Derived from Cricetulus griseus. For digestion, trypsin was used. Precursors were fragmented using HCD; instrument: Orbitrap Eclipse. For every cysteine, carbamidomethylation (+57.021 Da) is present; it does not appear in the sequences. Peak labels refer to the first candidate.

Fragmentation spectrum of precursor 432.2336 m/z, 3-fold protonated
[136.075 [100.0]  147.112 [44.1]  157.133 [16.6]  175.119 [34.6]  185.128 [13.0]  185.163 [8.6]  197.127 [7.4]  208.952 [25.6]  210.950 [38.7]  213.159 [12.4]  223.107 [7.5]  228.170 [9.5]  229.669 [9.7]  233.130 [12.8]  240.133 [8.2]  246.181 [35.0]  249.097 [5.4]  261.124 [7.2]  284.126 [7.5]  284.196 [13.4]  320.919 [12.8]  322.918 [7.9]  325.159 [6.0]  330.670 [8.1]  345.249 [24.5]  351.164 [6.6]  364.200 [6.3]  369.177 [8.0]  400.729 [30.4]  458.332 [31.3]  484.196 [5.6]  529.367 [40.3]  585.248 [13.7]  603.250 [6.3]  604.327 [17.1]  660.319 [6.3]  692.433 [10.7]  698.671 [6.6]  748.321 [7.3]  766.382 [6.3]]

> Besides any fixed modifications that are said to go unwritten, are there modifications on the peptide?
Modifications to report: none.

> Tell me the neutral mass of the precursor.
1293.679 Da. Working: subtract the proton mass 1.00728 from the m/z, then multiply by 3.

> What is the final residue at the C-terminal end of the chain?
That is lysine (K).

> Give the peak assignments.
136.075: imm. Y; 147.112: y1; 529.367: y5; 246.181: y2; 458.332: y4; 345.249: y3; 157.133: internal-AL-CO; 585.248: b5-H2O; 284.196: internal-ALV; 185.128: internal-AL; 213.159: internal-LV; 692.433: y6; 229.669: y4 2+; 228.170: y2-H2O; 185.163: internal-LV-CO; 240.133: b2-H2O; 369.177: b3-H2O; 748.321: b6-H2O

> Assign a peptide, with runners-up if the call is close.
EKEESYALVVK
ID confidence: 99%
Alternatives: none in contention

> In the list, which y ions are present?
y1, y2, y3, y4, y5 and y6.

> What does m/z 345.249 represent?
Identity of m/z 345.249: y3 - the last 3 residues (VVK), charge 1+.

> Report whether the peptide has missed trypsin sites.
The chain stayed uncut after K2, which makes 1.